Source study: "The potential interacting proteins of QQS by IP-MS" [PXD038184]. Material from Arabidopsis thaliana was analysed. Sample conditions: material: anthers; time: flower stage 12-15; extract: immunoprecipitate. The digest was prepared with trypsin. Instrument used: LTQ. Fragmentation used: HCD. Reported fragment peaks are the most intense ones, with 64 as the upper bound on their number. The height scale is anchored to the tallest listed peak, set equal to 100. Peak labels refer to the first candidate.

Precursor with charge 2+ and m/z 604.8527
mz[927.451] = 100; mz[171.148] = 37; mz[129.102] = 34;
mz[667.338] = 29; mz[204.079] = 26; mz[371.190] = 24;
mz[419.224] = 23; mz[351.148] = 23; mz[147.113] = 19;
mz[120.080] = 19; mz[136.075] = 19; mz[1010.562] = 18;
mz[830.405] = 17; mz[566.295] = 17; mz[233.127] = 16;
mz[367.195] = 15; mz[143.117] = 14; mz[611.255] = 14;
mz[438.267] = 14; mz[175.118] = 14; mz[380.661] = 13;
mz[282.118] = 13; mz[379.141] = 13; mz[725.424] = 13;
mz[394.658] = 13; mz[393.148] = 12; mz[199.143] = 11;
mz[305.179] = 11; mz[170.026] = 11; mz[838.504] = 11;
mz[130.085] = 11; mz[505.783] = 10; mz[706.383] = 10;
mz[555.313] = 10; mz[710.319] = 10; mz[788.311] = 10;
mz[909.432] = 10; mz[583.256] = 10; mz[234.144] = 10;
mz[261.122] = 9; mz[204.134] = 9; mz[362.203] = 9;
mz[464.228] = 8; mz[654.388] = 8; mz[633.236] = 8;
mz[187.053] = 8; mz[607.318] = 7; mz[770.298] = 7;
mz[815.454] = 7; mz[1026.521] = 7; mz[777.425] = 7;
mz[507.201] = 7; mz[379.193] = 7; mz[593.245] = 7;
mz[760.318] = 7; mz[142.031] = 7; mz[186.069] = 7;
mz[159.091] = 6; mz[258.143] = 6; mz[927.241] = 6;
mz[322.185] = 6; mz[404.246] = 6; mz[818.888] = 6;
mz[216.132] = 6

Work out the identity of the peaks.
m/z 129.102: y_1-18
m/z 130.085: y_1-17
m/z 147.113: y_1
m/z 171.148: a_2
m/z 199.143: b_2
m/z 216.132: y_2-18
m/z 234.144: y_2
m/z 258.143: internal-VAS
m/z 305.179: y_3
m/z 322.185: internal-LAH
m/z 371.190: b_3
m/z 404.246: y_4
m/z 505.783: y_9^2+
m/z 555.313: b_5
m/z 654.388: y_6
m/z 725.424: y_7
m/z 838.504: y_8
m/z 1010.562: y_9

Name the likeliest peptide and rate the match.
VVD(cam)LAHLVASK
Reliability: good, 90%
Other contenders: none found

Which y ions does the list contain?
y1, y2, y3, y4, y6, y7, y8 and y9.

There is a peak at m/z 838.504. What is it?
The signal at m/z 838.504 corresponds to y_8, namely the last 8 residues (LAHLVASK), charge 1+.